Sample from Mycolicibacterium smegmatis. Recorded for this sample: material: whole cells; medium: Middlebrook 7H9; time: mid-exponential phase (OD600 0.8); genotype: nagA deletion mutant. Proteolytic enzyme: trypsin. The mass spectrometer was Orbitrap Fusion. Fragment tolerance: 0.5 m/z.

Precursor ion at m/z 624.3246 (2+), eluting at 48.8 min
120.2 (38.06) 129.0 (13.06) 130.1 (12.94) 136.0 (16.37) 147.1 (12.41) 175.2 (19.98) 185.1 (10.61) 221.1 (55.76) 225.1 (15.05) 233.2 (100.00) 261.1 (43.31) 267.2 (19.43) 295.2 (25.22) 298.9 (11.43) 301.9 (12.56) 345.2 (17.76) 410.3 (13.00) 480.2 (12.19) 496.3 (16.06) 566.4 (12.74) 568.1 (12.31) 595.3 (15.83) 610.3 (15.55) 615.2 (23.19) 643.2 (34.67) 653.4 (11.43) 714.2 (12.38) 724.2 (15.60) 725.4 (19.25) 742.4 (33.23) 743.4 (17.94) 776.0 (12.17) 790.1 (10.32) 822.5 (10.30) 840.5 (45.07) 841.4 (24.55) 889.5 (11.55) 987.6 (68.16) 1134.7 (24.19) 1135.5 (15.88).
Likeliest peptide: IFFDDAGHVVK, probability 99%
Modifications: none | Chemical formula: C59H86N14O16 | Calculated mass: 1246.6346 Da | Mass error: +0.0 ppm | Matched intensity: 52% | Protein: Transcriptional regulatory protein (MSMEG_4242, A0R031) | Precursor neutral mass: 1246.635 Da | Residues whose order the peaks leave open: A6-H8
Ion assignments: 233.2 (a2), 987.6 (y9), 840.5 (y8), 261.1 (b2), 120.2 (imm. F), 841.4 (y8 13C), 1134.7 (y10), 615.2 (p-H2O 2+), 725.4 (y7), 345.2 (y3), 1135.5 (y10 13C), 610.3 (y6), 129.0 (y1-H2O), 147.1 (y1), 822.5 (y8-H2O)